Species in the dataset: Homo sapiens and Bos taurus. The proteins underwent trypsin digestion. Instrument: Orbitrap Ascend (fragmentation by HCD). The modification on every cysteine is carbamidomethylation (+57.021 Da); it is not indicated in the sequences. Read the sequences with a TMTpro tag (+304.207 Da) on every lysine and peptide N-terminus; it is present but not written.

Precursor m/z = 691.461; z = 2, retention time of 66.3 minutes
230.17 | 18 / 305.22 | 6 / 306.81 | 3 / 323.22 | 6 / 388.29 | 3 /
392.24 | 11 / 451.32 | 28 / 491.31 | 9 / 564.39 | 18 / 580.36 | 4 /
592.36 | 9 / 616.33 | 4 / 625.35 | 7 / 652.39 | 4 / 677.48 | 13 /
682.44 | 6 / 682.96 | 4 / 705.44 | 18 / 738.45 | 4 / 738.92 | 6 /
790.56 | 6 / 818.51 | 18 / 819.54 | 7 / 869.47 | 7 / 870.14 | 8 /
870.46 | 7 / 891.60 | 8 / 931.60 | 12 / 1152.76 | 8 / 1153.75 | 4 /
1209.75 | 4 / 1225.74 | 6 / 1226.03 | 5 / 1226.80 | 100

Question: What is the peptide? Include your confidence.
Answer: SVTLLIK
Posterior probability: 95%
Next best: none found

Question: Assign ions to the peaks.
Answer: 451.32 y1 | 818.51 b5 | 705.44 b4 | 564.39 y2 | 677.48 y3 | 931.60 b6 | 392.24 b1 | 592.36 b3 | 491.31 b2 | 891.60 y5 | 790.56 y4 | 682.44 parent-18^2+ | 682.96 parent-17^2+

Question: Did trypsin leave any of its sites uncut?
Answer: No site was missed.